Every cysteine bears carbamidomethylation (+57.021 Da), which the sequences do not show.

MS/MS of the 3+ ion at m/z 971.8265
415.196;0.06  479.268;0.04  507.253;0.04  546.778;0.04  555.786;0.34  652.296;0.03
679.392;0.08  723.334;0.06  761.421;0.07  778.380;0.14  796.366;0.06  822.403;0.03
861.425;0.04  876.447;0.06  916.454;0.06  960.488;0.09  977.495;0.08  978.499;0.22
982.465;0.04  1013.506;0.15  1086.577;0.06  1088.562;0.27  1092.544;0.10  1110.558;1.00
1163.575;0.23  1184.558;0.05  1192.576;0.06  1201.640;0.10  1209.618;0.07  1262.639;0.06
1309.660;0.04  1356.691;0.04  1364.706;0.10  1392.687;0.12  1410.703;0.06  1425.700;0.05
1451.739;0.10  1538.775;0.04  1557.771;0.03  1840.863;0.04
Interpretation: SLPTGYM[+15.9949]LVPYATFFVPPGTGGGGGGTPAK - very likely / SLP[+15.9949]TGYMLVPYATFFVPPGTGGGGGGTPAK - long shot
Modifications: oxidation on M7; Formula: C135H201N31O39S; Calculated mass: 2912.4419 Da; Mass error: +5.4 ppm; Cleavages seen: 8 of 29; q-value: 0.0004; Measured neutral mass: 2912.458 Da; Order not fixed by the main ion series: S1-V9, P10-A12, G19-K30
Annotated peaks for the leading candidate: 507.25 is y13^2+; 546.78 is y14-18^2+; 555.79 is y14^2+; 861.43 is b8-18; 916.45 is y12; 960.49 is b9-18; 978.50 is b9; 1013.51 is y13; 1092.54 is y14-18; 1110.56 is y14; 1209.62 is y15; 1309.66 is b12; 1356.69 is y16; 1392.69 is b13-18; 1410.70 is b13; 1557.77 is b14

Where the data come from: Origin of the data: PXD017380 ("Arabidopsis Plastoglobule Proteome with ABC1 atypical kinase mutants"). The sample originates from Arabidopsis thaliana. Recorded for this sample: strain: Col-0; time: 2.5 weeks growth; medium: soil, 16 hour photoperiod. Proteolysis was carried out with trypsin. Run on Q Exactive.